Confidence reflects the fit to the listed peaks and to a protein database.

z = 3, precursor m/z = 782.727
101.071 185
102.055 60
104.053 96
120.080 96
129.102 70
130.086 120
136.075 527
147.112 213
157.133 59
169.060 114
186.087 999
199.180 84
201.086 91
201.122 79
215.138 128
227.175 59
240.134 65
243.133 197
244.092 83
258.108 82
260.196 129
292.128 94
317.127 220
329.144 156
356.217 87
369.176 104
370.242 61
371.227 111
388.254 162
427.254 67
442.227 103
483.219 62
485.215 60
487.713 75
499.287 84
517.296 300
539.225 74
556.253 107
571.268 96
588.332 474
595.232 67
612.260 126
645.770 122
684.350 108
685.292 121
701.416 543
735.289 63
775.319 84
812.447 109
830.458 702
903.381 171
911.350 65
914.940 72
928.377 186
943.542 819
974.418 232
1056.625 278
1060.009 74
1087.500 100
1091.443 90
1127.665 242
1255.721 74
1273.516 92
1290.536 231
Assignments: Imm-Q 101.071 | Imm-E 102.055 | Imm-M 104.053 | y1-H2O 129.102 | y1-NH3 130.086 | Imm-Y 136.075 | y1 147.112 | b2-NH3 169.060 | b2 186.087 | internal-II-CO 199.180 | internal-AE 201.086 | internal-IE-CO 215.138 | internal-II 227.175 | internal-PAA 240.134 | internal-IE 243.133 | internal-EN 244.092 | internal-EQ 258.108 | y2 260.196 | internal-YQ 292.128 | b3 317.127 | internal-AEQ 329.144 | internal-IIE 356.217 | internal-PAAE 369.176 | y3-H2O 370.242 | y3-NH3 371.227 | y3 388.254 | internal-AIIE 427.254 | internal-IAEQ 442.227 | internal-PAAEN 483.219 | b5 485.215 | y4-H2O 499.287 | y4 517.296 | b6-NH3 539.225 | b6 556.253 | y5 588.332 | internal-PAAENE 612.260 | b7 685.292 | y6 701.416 | y7-H2O 812.447 | y7 830.458 | b9-NH3 911.350 | b9 928.377 | y8 943.542 | y9 1056.625 | b10 1091.443 | y10 1127.665 | y11 1255.721 | b12-NH3 1273.516 | b12 1290.536
Top hit: ANMPAAENEYQAIIEIAEQIK
Confidence: very high, 99%
Other contenders: none close
Modifications: none
Monoisotopic mass: 2345.1573 Da
Intensity explained: 86%
Bonds covered: 17 of 20
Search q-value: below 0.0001
Source protein: Alpha-actinin-1-like (LOC116297027, A0A6P8HXB0)
Position in protein: 551-571
Order not fixed by the main ion series: A1-N2, P4-A5, N8-E9

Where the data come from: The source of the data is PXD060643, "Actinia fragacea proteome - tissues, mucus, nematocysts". The sample is from Actinia fragacea. The sample: material: nematocysts; extract: SDT buffer protein extract, trypsin digest. The digest was prepared with trypsin. The instrument was Q Exactive HF.